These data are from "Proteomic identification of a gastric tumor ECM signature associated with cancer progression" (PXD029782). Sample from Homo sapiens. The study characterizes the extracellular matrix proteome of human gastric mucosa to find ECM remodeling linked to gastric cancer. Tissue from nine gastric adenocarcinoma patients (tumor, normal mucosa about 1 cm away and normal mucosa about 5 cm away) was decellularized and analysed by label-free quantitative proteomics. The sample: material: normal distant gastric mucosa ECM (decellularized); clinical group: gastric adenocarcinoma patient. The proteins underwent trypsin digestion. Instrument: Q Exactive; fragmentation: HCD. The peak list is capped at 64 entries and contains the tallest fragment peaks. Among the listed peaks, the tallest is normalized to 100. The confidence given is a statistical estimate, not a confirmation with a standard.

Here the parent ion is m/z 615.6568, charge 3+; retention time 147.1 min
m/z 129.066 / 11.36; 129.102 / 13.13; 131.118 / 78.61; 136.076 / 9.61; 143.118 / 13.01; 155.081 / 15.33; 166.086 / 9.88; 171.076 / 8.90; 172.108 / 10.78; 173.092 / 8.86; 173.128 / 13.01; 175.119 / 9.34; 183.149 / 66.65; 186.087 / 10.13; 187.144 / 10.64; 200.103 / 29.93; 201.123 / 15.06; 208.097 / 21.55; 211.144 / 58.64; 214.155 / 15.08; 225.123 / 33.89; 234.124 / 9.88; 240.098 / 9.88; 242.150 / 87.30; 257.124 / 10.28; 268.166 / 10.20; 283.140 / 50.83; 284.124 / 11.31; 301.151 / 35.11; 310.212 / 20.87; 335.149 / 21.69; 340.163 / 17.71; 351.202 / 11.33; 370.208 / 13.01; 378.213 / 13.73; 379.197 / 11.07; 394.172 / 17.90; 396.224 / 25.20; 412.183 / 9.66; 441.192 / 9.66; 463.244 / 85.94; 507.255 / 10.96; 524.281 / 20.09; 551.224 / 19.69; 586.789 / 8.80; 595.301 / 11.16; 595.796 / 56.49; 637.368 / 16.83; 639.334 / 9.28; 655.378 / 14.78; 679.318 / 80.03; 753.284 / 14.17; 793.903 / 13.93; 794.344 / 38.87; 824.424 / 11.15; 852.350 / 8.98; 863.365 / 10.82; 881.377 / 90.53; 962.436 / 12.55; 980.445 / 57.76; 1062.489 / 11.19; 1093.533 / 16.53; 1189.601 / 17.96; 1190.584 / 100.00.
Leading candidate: LQQATLPIVSN(+0.98)TDC(+57.02)RK (almost certain)
PTMs: deamidation on N11 and carbamidomethylation on C14
Elemental formula: C77H133N23O27S
Monoisotopic mass: 1843.9462 Da
Error: +1.3 ppm
Intensity explained: 69%
Backbone bonds with an ion: 9 of 15
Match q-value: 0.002
Protein: Chymotrypsinogen B (P00767)
Position in protein: 155-170
Measured neutral mass: 1843.949 Da
Order taken from the database: L1-Q2, A4-L6, T12-D13, C14-K16
Peak assignments: y3 = 463.244, y5 = 679.318, y5^2+ = 340.163, y6 = 794.344, y7 = 881.377, y7^2+ = 441.192, y8 = 980.445, y9 = 1093.533, y10 = 1190.584, y10^2+ = 595.796, b2 = 242.150, b3 = 370.208, b6 = 655.378, y1-H2O = 129.102, y7-H2O = 863.365, y8-H2O = 962.436, y10-H2O^2+ = 586.789, b2-NH3 = 225.123, b5-H2O = 524.281, b6-H2O = 637.368, a2 = 214.155, AT-H2O internal = 155.081, QA-CO internal = 172.108, AT internal = 173.092, LP-CO internal = 183.149, QA internal = 200.103, LP internal = 211.144, QQ internal = 257.124, QAT-H2O internal = 283.140, QAT internal = 301.151, PIV internal = 310.212